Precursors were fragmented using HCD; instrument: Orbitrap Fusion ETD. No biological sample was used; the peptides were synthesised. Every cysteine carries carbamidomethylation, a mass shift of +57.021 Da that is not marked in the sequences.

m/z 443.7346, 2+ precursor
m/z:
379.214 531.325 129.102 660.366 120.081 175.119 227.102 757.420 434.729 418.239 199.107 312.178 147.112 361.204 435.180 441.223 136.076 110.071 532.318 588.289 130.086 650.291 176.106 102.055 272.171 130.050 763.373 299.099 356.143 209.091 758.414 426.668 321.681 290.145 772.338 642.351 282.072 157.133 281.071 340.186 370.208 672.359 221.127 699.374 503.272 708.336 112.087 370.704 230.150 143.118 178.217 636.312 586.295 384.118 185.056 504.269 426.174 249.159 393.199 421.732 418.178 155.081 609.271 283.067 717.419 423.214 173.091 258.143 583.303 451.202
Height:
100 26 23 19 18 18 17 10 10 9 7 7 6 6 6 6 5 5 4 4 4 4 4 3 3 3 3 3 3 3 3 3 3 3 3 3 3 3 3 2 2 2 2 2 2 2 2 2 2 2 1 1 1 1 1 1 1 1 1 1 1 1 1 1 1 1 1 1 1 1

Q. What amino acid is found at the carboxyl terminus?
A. Arginine [R].

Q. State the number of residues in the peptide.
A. The peptide is 7 residues long.

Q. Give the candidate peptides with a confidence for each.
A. (ac)-SPELKDR
Conf.: 0.85

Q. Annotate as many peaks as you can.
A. 379.214 y6^2+ | 531.325 y4 | 660.366 y5 | 175.119 y1 | 227.102 b2 | 757.420 y6 | 434.729 p-18^2+ | 418.239 y3 | 199.107 a2 | 102.055 a1 | 130.050 b1 | 356.143 b3 | 209.091 b2-18 | 321.681 y5-18^2+ | 290.145 y2 | 642.351 y5-18 | 340.186 PEL internal | 370.208 y6-18^2+ | 112.087 R-17 immonium | 370.704 y6-17^2+